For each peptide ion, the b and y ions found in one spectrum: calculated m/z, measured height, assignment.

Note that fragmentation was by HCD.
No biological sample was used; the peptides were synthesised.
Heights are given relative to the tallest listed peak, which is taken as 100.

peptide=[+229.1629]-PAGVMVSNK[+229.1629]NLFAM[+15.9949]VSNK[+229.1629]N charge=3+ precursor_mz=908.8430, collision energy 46
(133.06 8) "y(1)"
(327.22 8) "b(1)"
(398.26 50) "b(2)"
(455.28 100) "b(3)"
(490.32 23) "y(2)"
(554.35 87) "b(4)"
(604.36 12) "y(3)"
(671.90 8) "b(9)++"
(685.39 76) "b(5)"
(691.39 18) "y(4)"
(728.92 36) "b(10)++"
(784.46 35) "b(6)"
(785.46 26) "b(11)++"
(790.46 10) "y(5)"
(859.00 11) "b(12)++"
(871.49 16) "b(7)"
(985.53 16) "b(8)"

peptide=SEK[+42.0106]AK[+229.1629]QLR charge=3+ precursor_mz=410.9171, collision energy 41
(175.12 100) "y(1)"
(217.08 19) "b(2)"
(288.20 19) "y(2)"
(387.19 14) "b(3)"
(387.26 43) "y(4)++"
(416.26 27) "y(3)"
(422.78 91) "y(5)++"
(507.83 47) "y(6)++"

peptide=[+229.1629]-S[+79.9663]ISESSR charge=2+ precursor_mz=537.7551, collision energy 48
(175.12 100) "y(1)"
(262.15 13) "y(2)"
(349.18 38) "y(3)"
(565.26 18) "y(5)"
(678.34 11) "y(6)"

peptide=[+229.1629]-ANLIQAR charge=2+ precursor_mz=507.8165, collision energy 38
(175.12 100) "y(1)"
(246.16 4) "y(2)"
(301.21 11) "b(1)"
(374.21 8) "y(3)"
(415.25 22) "b(2)"
(487.30 9) "y(4)"
(528.33 73) "b(3)"
(600.38 6) "y(5)"
(641.42 43) "b(4)"
(714.43 12) "y(6)"
(769.48 24) "b(5)"
(840.51 8) "b(6)"

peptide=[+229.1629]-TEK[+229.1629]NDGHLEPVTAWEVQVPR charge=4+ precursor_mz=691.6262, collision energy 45
(175.12 13) "y(1)"
(272.17 20) "y(2)"
(331.22 5) "b(1)"
(371.24 7) "y(3)"
(409.26 3) "b(3)++"
(414.23 12) "b(7)+++"
(451.92 3) "b(8)+++"
(460.26 4) "b(2)"
(466.28 7) "b(4)++"
(494.94 4) "b(9)+++"
(499.30 12) "y(4)"
(523.80 76) "b(5)++"
(527.29 4) "b(10)+++"
(552.31 100) "b(6)++"
(598.37 26) "y(5)"
(620.84 60) "b(7)++"
(677.38 12) "b(8)++"
(727.41 24) "y(6)"
(741.90 20) "b(9)++"
(790.43 5) "b(10)++"
(890.49 5) "b(12)++"
(913.49 19) "y(7)"
(984.53 13) "y(8)"
(1046.59 8) "b(5)"
(1083.57 4) "b(15)++"
(1085.57 21) "y(9)"
(1103.61 6) "b(6)"
(1152.62 3) "y(18)++"
(1184.64 5) "y(10)"
(1281.69 7) "y(11)"

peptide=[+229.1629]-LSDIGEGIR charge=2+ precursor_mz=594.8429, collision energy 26
(175.12 29) "y(1)"
(288.20 1) "y(2)"
(343.25 53) "b(1)"
(345.22 38) "y(3)"
(430.29 3) "b(2)"
(474.27 1) "y(4)"
(531.29 5) "y(5)"
(545.31 100) "b(3)"
(644.37 99) "y(6)"
(658.40 10) "b(4)"
(715.42 7) "b(5)"
(759.40 3) "y(7)"
(844.46 55) "b(6)"
(846.43 34) "y(8)"
(901.48 26) "b(7)"
(1014.57 18) "b(8)"

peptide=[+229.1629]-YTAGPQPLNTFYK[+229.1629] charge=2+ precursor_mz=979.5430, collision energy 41
(376.28 77) "y(1)"
(393.23 100) "b(1)"
(494.28 95) "b(2)"
(539.34 56) "y(2)"
(565.32 62) "b(3)"
(622.34 82) "b(4)"
(686.41 28) "y(3)"
(719.39 7) "b(5)"
(787.46 19) "y(4)"
(847.45 48) "b(6)"
(901.50 16) "y(5)"
(944.50 2) "b(7)"
(1014.58 4) "y(6)"
(1057.59 4) "b(8)"
(1111.63 22) "y(7)"
(1171.63 4) "b(9)"
(1336.75 2) "y(9)"
(1393.77 2) "y(10)"

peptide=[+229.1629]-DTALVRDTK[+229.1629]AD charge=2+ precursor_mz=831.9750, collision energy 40
(345.20 41) "b(1)"
(446.24 23) "b(2)"
(517.28 48) "b(3)"
(562.34 16) "y(3)"
(609.36 9) "y(9)++"
(630.37 42) "b(4)"
(659.88 100) "y(10)++"
(663.39 50) "y(4)"
(729.43 31) "b(5)"
(729.94 22) "b(9)++"
(765.46 19) "b(10)++"
(778.41 27) "y(5)"
(1000.56 27) "b(7)"
(1033.58 8) "y(7)"
(1101.61 8) "b(8)"
(1318.75 20) "y(10)"

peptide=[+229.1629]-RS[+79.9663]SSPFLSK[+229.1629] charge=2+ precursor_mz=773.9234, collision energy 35
(376.28 100) "y(1)"
(386.27 80) "b(1)"
(463.31 73) "y(2)"
(576.39 31) "y(3)"
(723.46 9) "y(4)"
(820.51 79) "y(5)"
(907.55 23) "y(6)"
(994.58 31) "y(7)"
(1161.58 6) "y(8)"

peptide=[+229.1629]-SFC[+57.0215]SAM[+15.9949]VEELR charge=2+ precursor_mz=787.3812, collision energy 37
(175.12 80) "y(1)"
(288.20 100) "y(2)"
(317.20 42) "b(1)"
(417.25 30) "y(3)"
(464.27 26) "b(2)"
(546.29 8) "y(4)"
(624.30 23) "b(3)"
(645.36 13) "y(5)"
(711.33 26) "b(4)"
(782.37 52) "b(5)"
(929.41 12) "b(6)"
(1028.47 3) "b(7)"
(1157.52 2) "b(8)"
(1286.56 4) "b(9)"

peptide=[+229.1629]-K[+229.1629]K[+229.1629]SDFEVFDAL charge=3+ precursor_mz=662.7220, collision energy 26
(132.10 29) "y(1)"
(203.14 38) "y(2)"
(318.17 10) "y(3)"
(465.23 5) "y(4)"
(573.88 43) "b(4)++"
(647.41 5) "b(5)++"
(711.93 52) "b(6)++"
(761.47 76) "b(7)++"
(835.00 38) "b(8)++"
(892.51 100) "b(9)++"
(928.03 43) "b(10)++"

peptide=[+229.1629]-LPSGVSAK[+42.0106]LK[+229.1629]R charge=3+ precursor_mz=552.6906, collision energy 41
(175.12 21) "y(1)"
(323.23 1) "y(3)++"
(343.25 59) "b(1)"
(408.29 2) "y(4)++"
(440.31 1) "b(2)"
(443.81 2) "y(5)++"
(487.32 4) "y(6)++"
(527.34 3) "b(3)"
(532.38 2) "y(2)"
(536.86 1) "y(7)++"
(565.37 5) "y(8)++"
(584.36 15) "b(4)"
(608.88 10) "y(9)++"
(645.46 2) "y(3)"
(657.41 100) "y(10)++"
(683.43 6) "b(5)"
(741.48 4) "b(10)++"
(770.46 3) "b(6)"
(815.57 2) "y(4)"
(841.50 2) "b(7)"
(886.60 2) "y(5)"
(973.64 5) "y(6)"
(1011.60 2) "b(8)"
(1072.70 1) "y(7)"
(1129.73 2) "y(8)"
(1216.76 4) "y(9)"
(1313.81 3) "y(10)"